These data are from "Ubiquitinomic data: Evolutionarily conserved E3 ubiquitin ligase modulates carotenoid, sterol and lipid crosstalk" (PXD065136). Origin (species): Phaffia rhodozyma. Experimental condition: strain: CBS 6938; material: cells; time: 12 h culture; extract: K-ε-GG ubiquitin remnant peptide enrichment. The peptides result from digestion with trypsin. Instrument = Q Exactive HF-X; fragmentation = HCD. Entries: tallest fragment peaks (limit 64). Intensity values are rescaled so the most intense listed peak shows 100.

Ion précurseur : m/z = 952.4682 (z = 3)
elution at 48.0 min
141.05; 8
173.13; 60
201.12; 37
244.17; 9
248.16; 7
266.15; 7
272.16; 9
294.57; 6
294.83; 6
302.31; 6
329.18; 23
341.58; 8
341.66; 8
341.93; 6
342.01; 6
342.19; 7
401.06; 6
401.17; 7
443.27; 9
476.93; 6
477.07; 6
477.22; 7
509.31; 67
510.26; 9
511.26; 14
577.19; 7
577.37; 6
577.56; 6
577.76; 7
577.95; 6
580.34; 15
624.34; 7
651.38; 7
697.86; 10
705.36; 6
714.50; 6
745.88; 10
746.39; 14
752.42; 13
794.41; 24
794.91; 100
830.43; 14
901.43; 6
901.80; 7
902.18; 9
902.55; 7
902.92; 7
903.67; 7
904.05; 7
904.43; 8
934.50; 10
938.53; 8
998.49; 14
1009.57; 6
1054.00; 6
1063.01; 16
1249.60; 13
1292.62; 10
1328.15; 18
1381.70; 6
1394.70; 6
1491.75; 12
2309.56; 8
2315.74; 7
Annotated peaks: 244.17 y2 +PK | 509.31 y5 +PPA | 580.34 y6 +A | 651.38 y7 +A | 752.42 y8 +T | 938.53 y10 +SV | 1009.57 y11 +A | 1381.70 y15 | 998.49 y21++ | 1063.01 y22++ +E | 1292.62 y27++ | 1328.15 y28++ +A | 201.12 b2 +TV | 272.16 b3 +A | 746.39 y16-H2O++ | 1054.00 y22-H2O++ | 173.13 a2 | 266.15 internal APP | 329.18 internal KEA
Putative IDs:
- TVASGTTIEGEGENKEAGDASVTAAPPAPK (0.90)
Chemical formula: C119H195N33O48 | Monoisotopic mass: 2854.3832 Da | Mass error: -0.2 ppm | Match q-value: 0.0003 | Source protein: RNA-binding protein LARP/SRO9 and related La domain proteins (A0A0F7SI11) | Protein positions: 110-139 | Precursor neutral mass: 2854.383 Da | Stretches of unproven order: T1-V2, S4-I8, G10-K15, E16-D19, S21-V22, P26-A28, P29-K30